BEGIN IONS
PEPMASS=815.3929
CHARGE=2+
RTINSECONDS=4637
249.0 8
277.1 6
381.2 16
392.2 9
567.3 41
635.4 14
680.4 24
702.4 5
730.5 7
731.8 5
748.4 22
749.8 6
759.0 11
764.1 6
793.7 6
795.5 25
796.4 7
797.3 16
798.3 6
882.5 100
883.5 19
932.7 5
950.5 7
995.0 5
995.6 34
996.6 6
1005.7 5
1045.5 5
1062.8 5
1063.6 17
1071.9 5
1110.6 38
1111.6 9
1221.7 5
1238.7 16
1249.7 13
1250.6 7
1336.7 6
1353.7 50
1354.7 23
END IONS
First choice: LYDQDISDIWSFK
Estimated probability: 99%
Calculated monoisotopic mass: 1628.7722 Da
Cleavages seen: 10 of 12
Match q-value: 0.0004
Assigned peaks: y3 = 381.2 | b3 = 392.2 | y4 = 567.3 | b5 = 635.4 | y5 = 680.4 | b6-H2O = 730.5 | b6 = 748.4 | y12 2+ = 759.0 | y6 = 795.5 | y6 M+1 = 796.4 | y7 = 882.5 | y7 M+1 = 883.5 | b8 = 950.5 | y8 = 995.6 | y8 M+1 = 996.6 | b9-H2O = 1045.5 | b9 = 1063.6 | y9 = 1110.6 | y9 M+1 = 1111.6 | y10 = 1238.7 | b10 = 1249.7 | b10 M+1 = 1250.6 | y11 = 1353.7 | y11 M+1 = 1354.7

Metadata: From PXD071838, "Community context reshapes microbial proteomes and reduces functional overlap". Protease for the digest: trypsin. Ions fragmented via CID. The fragment scans are low resolution (about ±0.5 m/z).